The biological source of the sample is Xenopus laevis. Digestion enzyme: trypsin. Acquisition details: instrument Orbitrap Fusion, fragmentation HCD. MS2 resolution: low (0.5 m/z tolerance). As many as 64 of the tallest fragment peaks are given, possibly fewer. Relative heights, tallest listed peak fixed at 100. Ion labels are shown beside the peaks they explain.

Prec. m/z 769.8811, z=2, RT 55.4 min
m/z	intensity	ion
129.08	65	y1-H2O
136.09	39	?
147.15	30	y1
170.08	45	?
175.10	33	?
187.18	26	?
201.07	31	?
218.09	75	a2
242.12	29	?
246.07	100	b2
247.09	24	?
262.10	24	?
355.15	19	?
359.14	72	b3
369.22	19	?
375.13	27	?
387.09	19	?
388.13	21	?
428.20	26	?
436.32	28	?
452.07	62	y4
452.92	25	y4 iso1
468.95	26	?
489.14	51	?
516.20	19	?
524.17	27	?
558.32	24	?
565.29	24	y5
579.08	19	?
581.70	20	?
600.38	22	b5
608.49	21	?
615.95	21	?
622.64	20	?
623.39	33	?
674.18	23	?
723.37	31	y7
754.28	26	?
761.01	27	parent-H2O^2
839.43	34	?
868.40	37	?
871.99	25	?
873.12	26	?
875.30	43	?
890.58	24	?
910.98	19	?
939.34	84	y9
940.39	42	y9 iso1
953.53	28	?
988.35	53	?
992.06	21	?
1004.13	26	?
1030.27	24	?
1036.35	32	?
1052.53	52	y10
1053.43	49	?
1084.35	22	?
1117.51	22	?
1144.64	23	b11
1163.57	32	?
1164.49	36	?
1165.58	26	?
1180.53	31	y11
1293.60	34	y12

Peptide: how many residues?
14 amino acid residues.

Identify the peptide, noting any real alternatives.
NMLQITDTGIGM[+15.9949]TK (prob. 0.99)

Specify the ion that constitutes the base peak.
Identity of m/z 246.07: b2 - the first 2 residues (NM), charge 1+.